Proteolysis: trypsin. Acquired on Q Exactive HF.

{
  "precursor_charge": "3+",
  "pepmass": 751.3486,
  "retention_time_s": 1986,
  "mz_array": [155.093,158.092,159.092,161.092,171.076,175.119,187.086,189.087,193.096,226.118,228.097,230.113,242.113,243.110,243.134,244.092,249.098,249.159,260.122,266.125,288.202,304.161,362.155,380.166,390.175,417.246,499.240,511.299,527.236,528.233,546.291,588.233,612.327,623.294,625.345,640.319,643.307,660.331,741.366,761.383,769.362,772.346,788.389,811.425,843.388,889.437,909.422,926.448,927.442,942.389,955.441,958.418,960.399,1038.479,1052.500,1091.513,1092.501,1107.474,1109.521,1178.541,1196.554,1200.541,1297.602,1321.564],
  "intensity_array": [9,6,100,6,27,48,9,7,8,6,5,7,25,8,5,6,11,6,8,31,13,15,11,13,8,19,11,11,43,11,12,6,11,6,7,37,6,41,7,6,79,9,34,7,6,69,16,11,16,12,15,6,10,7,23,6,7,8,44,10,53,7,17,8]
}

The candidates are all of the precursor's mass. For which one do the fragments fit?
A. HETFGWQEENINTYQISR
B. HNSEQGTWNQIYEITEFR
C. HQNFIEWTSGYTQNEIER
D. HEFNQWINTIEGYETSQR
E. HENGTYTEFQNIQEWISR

The answer is HQNFIEWTSGYTQNEIER, option C. Number of matched b and y ions: 1 for A, 2 for B, 18 for C, 3 for D and 2 for E.

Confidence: 99%
What each peak is: y1 175.119; y2 304.161; y3 417.246; y4 546.291; y5 660.331; y6 788.389; y7 889.437; y8 1052.500; y9 1109.521; y10 1196.554; y11 1297.602; b2 266.125; b3 380.166; b4 527.236; b5 640.319; b6 769.362; b7 955.441; b10 1200.541; y1-NH3 158.092; y5-NH3 643.307; y9-H2O 1091.513; y9-NH3 1092.501; y10-H2O 1178.541; b2-NH3 249.098; b3-H2O 362.155; b5-NH3 623.294; b8-H2O 1038.479; a4 499.240; a5 612.327; a6 741.366; a7 927.442; int TS-CO 161.092; int TS-H2O 171.076; int TS 189.087; int TQ 230.113; int QN 243.110; int IE 243.134; int NE 244.092; int QNF 390.175; Imm-W 159.092